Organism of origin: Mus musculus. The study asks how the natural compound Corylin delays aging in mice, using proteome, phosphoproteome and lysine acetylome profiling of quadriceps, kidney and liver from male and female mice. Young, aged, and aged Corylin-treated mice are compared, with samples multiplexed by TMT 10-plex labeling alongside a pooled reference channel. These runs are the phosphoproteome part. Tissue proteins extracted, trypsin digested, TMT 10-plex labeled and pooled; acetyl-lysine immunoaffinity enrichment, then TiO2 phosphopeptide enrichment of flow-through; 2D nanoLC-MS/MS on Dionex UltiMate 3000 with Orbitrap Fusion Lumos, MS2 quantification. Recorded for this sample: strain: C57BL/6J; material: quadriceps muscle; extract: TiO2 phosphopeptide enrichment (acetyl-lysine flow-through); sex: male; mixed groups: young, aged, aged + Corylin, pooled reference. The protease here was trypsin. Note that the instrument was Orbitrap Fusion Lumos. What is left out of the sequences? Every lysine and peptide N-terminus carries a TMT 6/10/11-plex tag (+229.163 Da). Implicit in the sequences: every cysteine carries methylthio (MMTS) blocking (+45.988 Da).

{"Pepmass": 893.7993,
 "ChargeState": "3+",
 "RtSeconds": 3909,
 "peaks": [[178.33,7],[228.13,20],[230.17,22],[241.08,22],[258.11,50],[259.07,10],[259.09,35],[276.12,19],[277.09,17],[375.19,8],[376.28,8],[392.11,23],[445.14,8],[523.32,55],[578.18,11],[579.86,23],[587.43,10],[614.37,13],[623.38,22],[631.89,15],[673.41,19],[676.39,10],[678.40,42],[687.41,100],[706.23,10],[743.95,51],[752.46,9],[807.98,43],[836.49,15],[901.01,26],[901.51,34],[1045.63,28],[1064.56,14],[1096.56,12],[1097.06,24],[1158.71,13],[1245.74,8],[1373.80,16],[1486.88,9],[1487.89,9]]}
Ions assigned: {"276.12": "y2+ +QE", "375.19": "y3+ +V", "587.43": "b1+ +K", "1045.63": "b5+", "523.32": "b5++", "1158.71": "b6+ +I", "579.86": "b6++", "1245.74": "b7+ +S", "623.38": "b7++", "1373.80": "b8+ +Q", "687.41": "b8++", "1486.88": "b9+ +I", "743.95": "b9++", "807.98": "b10++ +Q", "836.49": "b11++ +G", "901.01": "b12++ +E", "1096.56": "b15++ +M(ox)ED", "258.11": "y2-H2O+", "259.09": "y2-NH3+", "614.37": "b7-H2O++", "678.40": "b8-H2O++", "228.13": "internal VQ", "259.07": "internal EM(ox)-H2O", "277.09": "internal EM(ox)", "392.11": "internal M(ox)ED", "230.17": "cleaved tag", "901.51": "b12++ M+1", "1097.06": "b15++ M+1", "1487.89": "b9+ M+1"}
Hits:
1. KLETDISQIQGEM(ox)EDIVQE (secure, 99%)
Mods: oxidation on M13
Molecular formula: C108[13C]8H193N25[15N]2O42S
Monoisotopic mass: 2678.3726 Da
Error: +1.3 ppm
Explained intensity: 85%
Residues whose order the peaks leave open: L2-D5, M13-D15, Q18-E19